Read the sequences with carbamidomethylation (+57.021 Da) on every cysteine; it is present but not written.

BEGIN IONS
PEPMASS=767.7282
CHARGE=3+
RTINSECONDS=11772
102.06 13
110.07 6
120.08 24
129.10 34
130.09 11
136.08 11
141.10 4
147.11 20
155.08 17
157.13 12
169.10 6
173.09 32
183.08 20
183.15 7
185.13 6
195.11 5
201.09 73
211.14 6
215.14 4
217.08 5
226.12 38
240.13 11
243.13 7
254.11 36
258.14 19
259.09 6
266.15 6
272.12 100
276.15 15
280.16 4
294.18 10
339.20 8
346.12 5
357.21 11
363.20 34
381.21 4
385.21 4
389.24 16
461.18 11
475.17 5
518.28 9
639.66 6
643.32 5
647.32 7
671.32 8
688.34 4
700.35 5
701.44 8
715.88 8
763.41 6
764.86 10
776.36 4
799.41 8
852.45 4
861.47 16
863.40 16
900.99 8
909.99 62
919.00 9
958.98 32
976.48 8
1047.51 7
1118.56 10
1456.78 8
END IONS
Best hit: EAALPPVS(ph)PLKAALSEEELEK, almost certain, 99%
Modifications: phosphorylation on S8
Calculated mass: 2300.1553 Da
Error: +3.3 ppm
Share of listed intensity explained: 73%
Bond coverage: 14 of 20
Protein: Eukaryotic translation initiation factor 4 gamma 1 (EIF4G1, Q04637)
Neutral mass: 2300.163 Da
Ions assigned: 102.06 = a1; 129.10 = y1-H2O; 130.09 = y1-NH3; 147.11 = y1; 157.13 = int. AL-CO; 173.09 = a2; 183.08 = b2-H2O; 183.15 = int. LP-CO; 185.13 = int. AL; 195.11 = int. PP; 201.09 = b2; 211.14 = int. LP; 215.14 = int. EL-CO; 217.08 = int. SE; 243.13 = int. EL; 254.11 = b3-H2O; 258.14 = y2-H2O; 259.09 = int. EE; 272.12 = b3; 276.15 = y2; 294.18 = int. PPV; 346.12 = int. SEE; 357.21 = a4; 385.21 = b4; 389.24 = y3; 461.18 = int. PPVS(ph); 475.17 = int. SEEE; 518.28 = y4; 647.32 = y5; 671.32 = int. PPVS(ph)PL; 763.41 = b15^2; 776.36 = y6; 861.47 = y16-H3PO4^2; 863.40 = y7; 909.99 = y17-H3PO4^2; 958.98 = y17^2; 976.48 = y8; 1047.51 = y9; 1118.56 = y10; 1456.78 = y13

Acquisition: The sample was sourced from Homo sapiens. For digestion, trypsin was used. Mass spectrometer: Q Exactive Plus. Fragmentation method: HCD.